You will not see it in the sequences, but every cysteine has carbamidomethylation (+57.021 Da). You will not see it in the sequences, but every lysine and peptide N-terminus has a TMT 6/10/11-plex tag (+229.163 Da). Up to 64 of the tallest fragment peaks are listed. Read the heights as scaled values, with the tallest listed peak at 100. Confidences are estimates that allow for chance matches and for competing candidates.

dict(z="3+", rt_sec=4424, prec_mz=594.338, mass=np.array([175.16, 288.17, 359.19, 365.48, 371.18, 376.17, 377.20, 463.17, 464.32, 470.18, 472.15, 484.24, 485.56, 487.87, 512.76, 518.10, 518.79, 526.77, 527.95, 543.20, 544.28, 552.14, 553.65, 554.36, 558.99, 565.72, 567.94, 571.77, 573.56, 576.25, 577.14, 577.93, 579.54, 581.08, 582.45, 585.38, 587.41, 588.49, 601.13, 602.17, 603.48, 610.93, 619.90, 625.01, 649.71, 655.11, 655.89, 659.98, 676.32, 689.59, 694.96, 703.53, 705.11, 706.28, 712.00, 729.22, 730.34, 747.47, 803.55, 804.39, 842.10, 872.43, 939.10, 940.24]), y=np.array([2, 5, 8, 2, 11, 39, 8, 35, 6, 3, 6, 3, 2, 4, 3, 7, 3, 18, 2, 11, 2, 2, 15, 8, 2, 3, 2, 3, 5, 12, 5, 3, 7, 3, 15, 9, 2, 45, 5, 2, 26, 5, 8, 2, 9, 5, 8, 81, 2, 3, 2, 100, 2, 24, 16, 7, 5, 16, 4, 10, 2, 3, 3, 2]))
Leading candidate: LAEPPSDIQEIALR 0.90
Formula: C76[13C]4H134N19[15N]O25
Monoisotopic mass: 1779.9934 Da
Share of listed intensity explained: 24%
Backbone bonds with an ion: 7 of 13
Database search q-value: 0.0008
Source protein: Nesprin-2 (Syne2, Q6ZWQ0)
Protein positions: 6564-6577
Species: Mus musculus
Precursor neutral mass: 1779.992 Da
Stretches of unproven order: L1-E3, P4-I8
Peaks accounted for: 175.16 y1, 288.17 y2, 359.19 y3, 472.15 y4, 526.77 b8²⁺, 543.20 b3, 544.28 b3 isotope, 588.49 parent-H2O³⁺, 601.13 y5, 602.17 y5 isotope, 619.90 y11²⁺, 712.00 b11²⁺, 729.22 y6, 747.47 b12²⁺, 804.39 b13²⁺

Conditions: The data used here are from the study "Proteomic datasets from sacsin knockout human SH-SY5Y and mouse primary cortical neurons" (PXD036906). Organism(s): Mus musculus. Protein digestion was performed with trypsin. Precursor fragmentation: CID. MS2 resolution: low (0.5 m/z tolerance).